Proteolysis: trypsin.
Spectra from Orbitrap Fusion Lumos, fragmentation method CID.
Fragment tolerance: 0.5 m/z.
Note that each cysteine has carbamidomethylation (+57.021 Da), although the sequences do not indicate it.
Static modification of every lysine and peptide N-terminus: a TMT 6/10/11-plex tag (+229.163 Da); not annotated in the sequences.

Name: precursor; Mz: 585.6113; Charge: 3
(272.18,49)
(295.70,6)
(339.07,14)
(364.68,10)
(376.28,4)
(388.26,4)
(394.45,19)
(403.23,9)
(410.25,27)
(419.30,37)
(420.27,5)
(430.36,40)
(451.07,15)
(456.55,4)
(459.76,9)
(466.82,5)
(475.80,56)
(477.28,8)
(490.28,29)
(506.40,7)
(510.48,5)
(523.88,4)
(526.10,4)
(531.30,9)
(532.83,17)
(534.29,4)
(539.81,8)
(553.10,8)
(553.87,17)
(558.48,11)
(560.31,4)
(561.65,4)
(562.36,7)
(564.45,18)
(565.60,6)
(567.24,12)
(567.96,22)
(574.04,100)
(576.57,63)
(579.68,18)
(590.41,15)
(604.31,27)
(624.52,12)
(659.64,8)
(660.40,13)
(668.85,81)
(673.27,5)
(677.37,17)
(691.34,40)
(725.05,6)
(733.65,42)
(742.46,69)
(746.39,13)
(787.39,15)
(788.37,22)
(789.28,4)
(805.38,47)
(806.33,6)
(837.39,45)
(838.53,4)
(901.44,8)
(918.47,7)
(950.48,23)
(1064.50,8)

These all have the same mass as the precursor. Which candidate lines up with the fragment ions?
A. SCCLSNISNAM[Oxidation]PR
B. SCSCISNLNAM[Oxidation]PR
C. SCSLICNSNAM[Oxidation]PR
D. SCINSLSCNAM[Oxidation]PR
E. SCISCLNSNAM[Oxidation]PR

Answer: E
Matched b and y ions by option: 10 for A, 9 for B, 13 for C, 7 for D and 16 for E.

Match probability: 99%
Fragment matches: y2 +PR 272.18, y3 +M[Oxidation] 419.30, y4 +A 490.28, y5 +N 604.31, y6 +S 691.34, y7 +N 805.38, y7++ 403.23, y8 +L 918.47, y8++ 459.76, y9++ +C 539.81, b2 +SC 477.28, b3 +I 590.41, b4 +S 677.37, b5 +C 837.39, b6 +L 950.48, b6++ 475.80, b7 +N 1064.50, b7++ 532.83, b8++ +S 576.57, b10++ +NA 668.85, b11++ +M[Oxidation] 742.46, y7-H2O 787.39, y7-NH3 788.37, y8-NH3 901.44, b6-H2O++ 466.82, b7-H2O++ 523.88, b8-H2O++ 567.24, b9-H2O++ 624.52, a3 562.36, parent-H2O+++ 579.68, y3 13C 420.27, y7-NH3 13C 789.28, y7 13C 806.33, b5 13C 838.53